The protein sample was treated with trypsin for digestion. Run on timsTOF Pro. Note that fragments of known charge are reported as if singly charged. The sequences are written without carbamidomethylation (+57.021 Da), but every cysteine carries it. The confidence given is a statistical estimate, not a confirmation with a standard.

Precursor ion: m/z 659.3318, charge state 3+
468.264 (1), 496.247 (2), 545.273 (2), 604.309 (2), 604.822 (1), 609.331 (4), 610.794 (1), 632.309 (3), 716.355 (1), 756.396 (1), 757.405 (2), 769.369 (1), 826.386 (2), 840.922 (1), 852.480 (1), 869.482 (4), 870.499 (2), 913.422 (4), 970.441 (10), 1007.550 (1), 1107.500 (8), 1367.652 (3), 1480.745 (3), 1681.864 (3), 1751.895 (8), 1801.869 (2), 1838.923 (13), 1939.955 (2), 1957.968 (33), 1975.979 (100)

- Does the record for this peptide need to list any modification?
  Nope.

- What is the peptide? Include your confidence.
  HSASLIFLHGSGHSGQGQR
Match confidence: 99%

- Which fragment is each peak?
  b5: 496.247
y5: 545.273
b12²⁺: 604.309
b6: 609.331
y12²⁺: 610.794
y6: 632.309
b14²⁺: 716.355
b7: 756.396
y7: 769.369
y8: 826.386
y16²⁺: 840.922
b8: 869.482
y9: 913.422
y10: 970.441
y11: 1107.500
y13: 1367.652
y14: 1480.745
y17: 1751.895
b18: 1801.869
y18: 1838.923
prec: 1975.979

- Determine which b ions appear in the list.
  b5, b6, b7, b8, b12, b14 and b18.